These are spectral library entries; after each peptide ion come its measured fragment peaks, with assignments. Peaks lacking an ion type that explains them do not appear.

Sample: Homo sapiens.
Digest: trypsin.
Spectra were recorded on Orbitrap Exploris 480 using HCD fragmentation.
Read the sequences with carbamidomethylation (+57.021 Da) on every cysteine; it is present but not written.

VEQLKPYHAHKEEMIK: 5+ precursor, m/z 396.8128
129.103	999	y1-H2O
130.087	261	y1-NH3
136.075	57	imm. Y
147.114	299	y1
201.124	74	a2
242.189	91	y2-H2O
260.198	80	y2
374.865	49	y9^3
457.742	122	y7^2
461.571	202	y11^3
493.264	149	y8^2
561.796	127	y9^2
649.323	105	y5
691.850	257	y11^2
777.425	91	y6
914.483	55	y7
Certainty: almost certain

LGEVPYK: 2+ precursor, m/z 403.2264
129.102	63	y1-H2O
130.087	53	y1-NH3
136.076	58	imm. Y
143.118	85	a2
147.113	160	y1
159.078	23	int GE-CO
171.114	137	b2
187.072	74	int GE
197.130	27	int VP
201.123	22	int EV-CO
229.120	18	int EV
233.130	231	int PY-CO
261.124	171	int PY
272.163	20	a3
286.142	45	int GEV
292.166	24	y2-H2O
300.156	69	b3
310.177	166	y2
360.192	22	int VPY
389.219	59	y3-H2O
407.230	999	y3
506.299	194	y4
635.344	56	y5
674.359	19	y6-H2O
692.364	566	y6
Certainty: almost certain

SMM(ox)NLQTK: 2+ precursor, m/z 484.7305
129.103	503	y1-H2O
130.087	205	y1-NH3
147.114	212	y1
191.085	999	a2
219.081	216	b2
248.161	349	y2
356.194	63	int NLQ
358.209	143	y3-H2O
359.195	243	y3-NH3
375.171	169	int M(ox)NL
376.222	216	y3
441.217	95	y7^2
452.737	87	precursor-CH4SO^2
489.308	199	y4
586.327	114	y5-NH3
603.348	478	y5
686.383	515	y6-CH4SO
750.376	664	y6
Certainty: almost certain

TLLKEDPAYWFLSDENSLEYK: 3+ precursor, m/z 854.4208
120.082	549	imm. F
129.103	271	y1-H2O
130.088	123	y1-NH3
136.077	629	imm. Y
147.112	110	y1
159.093	999	imm. W
187.146	248	a2
215.140	142	b2
310.177	148	y2
421.211	115	y3-H2O
439.219	148	y3
552.304	111	y4
868.479	238	b8
997.443	194	y8
1031.542	570	b9
1066.481	115	y9-H2O
1084.484	507	y9
1197.577	292	y10
1217.607	120	b10
1344.635	131	y11
Certainty: almost certain